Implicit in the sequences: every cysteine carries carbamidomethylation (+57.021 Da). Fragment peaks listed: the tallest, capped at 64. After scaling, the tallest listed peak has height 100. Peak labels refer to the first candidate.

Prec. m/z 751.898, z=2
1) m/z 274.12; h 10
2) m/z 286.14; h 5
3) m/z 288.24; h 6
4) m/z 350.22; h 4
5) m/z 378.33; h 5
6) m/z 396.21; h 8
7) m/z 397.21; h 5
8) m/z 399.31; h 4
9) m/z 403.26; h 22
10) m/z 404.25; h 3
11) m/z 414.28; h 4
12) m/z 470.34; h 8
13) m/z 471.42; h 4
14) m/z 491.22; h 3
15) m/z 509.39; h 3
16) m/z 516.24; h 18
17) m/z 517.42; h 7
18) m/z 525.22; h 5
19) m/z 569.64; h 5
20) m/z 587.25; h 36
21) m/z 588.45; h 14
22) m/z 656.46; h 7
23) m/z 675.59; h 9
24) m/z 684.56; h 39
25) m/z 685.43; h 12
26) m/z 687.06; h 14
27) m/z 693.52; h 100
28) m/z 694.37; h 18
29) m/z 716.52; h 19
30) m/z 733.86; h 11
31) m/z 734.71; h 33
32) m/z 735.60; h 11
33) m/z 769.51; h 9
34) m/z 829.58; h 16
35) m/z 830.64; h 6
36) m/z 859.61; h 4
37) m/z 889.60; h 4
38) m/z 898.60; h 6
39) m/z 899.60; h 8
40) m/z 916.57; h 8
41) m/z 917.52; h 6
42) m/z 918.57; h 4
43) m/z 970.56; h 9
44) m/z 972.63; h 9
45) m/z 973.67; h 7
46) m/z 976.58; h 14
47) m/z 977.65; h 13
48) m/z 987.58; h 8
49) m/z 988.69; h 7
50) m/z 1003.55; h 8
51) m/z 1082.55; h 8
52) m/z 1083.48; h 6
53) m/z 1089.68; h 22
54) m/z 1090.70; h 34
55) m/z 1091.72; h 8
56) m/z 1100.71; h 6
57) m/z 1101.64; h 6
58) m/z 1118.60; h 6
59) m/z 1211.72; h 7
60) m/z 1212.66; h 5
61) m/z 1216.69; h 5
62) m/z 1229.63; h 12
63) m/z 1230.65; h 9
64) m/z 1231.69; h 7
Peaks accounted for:
274.12: y_2+
396.21: b_4-H2O+
403.26: y_3+
404.25: y_3+ isotope
414.28: b_4+
509.39: b_5-H2O+
516.24: y_4+
517.42: y_4+ isotope
587.25: y_5+
588.45: y_5+ isotope
656.46: b_6-H2O+
684.56: b_12-H2O++
693.52: b_12++ or y_12-H2O++
716.52: y_6+
769.51: b_7-H2O+
829.58: y_7+
830.64: y_7+ isotope
898.60: b_8-H2O+
916.57: b_8+
970.56: b_9-NH3+
976.58: y_8+
987.58: b_9+
1082.55: b_10-H2O+
1089.68: y_9+
1100.71: b_10+
1211.72: b_11-H2O+
1229.63: b_11+
1230.65: b_11+ isotope
Peptide call: [Acetyl]-GNSIIM[Oxidation]LEALERV
Certainty: low, 55%

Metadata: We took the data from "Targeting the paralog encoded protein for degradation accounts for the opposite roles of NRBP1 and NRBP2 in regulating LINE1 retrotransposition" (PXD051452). Sampled organism(s): Homo sapiens. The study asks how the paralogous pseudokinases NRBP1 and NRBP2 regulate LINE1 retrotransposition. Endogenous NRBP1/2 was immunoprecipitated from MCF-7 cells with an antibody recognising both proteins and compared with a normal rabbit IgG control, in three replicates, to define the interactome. Experimental condition: strain: MCF-7; material: cells; extract: immunoprecipitate, in-gel trypsin digest. Digestion of the proteins employed trypsin. Fragment tolerance: 0.5 m/z.